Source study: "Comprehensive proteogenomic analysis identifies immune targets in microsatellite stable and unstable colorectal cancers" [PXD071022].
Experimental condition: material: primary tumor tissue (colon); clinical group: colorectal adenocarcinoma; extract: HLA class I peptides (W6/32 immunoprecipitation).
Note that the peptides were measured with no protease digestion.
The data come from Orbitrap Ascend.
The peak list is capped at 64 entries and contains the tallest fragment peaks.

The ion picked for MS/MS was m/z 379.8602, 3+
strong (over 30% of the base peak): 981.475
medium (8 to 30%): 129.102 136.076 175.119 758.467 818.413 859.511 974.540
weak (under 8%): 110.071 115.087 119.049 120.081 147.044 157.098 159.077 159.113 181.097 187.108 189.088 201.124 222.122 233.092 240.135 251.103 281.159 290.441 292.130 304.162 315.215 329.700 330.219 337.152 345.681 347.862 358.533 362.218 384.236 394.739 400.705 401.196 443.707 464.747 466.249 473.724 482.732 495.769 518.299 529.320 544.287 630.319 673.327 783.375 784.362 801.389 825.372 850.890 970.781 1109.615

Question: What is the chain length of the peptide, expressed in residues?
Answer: Residues: 9.

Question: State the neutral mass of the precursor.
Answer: 1136.559 Da; that is (m/z − 1.00728) times 3.

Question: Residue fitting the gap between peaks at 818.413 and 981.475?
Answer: Delta = 163.062; match: tyrosine (Y) (residue mass 163.063).

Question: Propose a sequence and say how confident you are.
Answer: GVYQETRER
Certainty: very strong, 99%
Close rivals: nothing close

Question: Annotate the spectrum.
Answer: 129.102 is a2, 136.076 is imm. Y, 157.098 is b2, 175.119 is y1, 222.122 is y3-NH3²⁺, 281.159 is y4²⁺, 292.130 is int. YQ, 304.162 is y2, 345.681 is y5²⁺, 400.705 is y6-H2O²⁺, 401.196 is y6-NH3²⁺, 482.732 is y7-NH3²⁺, 544.287 is y4-NH3, 673.327 is y5-NH3, 801.389 is y6-NH3, 818.413 is y6, 981.475 is y7

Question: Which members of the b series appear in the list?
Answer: b2.

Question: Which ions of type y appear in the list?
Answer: y1, y2, y4, y5, y6 and y7.

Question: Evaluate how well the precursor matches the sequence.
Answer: That is an error of +1.2 ppm, since the calculated m/z is 379.8598.